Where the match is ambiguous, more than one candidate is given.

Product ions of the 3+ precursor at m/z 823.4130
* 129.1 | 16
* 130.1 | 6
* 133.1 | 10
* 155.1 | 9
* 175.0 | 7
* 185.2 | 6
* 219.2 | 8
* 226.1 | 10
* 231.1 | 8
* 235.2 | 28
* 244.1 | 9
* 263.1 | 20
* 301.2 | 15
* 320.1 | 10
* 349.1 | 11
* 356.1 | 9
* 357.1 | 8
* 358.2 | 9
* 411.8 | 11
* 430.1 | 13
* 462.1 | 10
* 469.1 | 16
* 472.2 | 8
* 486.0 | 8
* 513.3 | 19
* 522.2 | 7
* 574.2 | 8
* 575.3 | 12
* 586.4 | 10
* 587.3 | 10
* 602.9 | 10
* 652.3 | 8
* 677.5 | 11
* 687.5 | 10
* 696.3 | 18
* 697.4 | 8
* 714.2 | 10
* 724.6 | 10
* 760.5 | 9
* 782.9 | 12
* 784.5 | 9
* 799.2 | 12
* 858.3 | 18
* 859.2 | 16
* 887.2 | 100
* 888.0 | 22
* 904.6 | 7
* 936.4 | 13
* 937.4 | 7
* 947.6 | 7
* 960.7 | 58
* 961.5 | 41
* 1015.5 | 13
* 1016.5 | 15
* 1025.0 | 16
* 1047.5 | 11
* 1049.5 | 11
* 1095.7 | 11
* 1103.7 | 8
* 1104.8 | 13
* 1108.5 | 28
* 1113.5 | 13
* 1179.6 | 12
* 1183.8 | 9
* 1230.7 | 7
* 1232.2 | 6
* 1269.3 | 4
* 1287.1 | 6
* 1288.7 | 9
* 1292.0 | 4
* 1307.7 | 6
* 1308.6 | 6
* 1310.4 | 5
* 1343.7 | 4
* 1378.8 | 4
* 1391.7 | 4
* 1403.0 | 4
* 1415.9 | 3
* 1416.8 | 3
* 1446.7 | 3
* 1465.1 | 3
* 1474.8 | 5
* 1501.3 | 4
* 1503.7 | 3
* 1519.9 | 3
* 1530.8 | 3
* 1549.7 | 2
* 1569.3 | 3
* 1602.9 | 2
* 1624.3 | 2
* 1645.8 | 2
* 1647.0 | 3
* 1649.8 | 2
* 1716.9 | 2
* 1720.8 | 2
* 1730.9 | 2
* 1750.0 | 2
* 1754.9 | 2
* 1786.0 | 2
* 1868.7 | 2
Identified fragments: 129.1: y1-H2O, 226.1: y2-H2O, 235.2: a2, 244.1: y2, 263.1: b2, 301.2: y3, 320.1: b3, 430.1: y4 or y11+++, 696.3: b6, 697.4: b6 iso1, 760.5: y13++, 858.3: y15++, 887.2: y16++, 960.7: y17++, 1015.5: y18-H2O++, 1025.0: y18++, 1103.7: y20++, 1113.5: b20++, 1519.9: y13
Putative peptide: DFGTQFGPVECLNTRLFLEGPK
Confidence: very likely
Mods: none
Calculated mass: 2467.2206 Da
Matched intensity: 37%
Neutral mass: 2467.217 Da
Order not fixed by the main ion series: D1-F2, P8-V9, E10-E19, P21-K22

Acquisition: Taxonomy: Xenopus laevis. Sample details: material: egg extract; extract: biotinylated H3.3 N-terminal tail peptide pull-down, streptavidin beads. Proteins were cut into peptides with trypsin. Spectra were acquired by HCD fragmentation; the instrument was Orbitrap Fusion. Fragment m/z values are accurate only to about 0.5.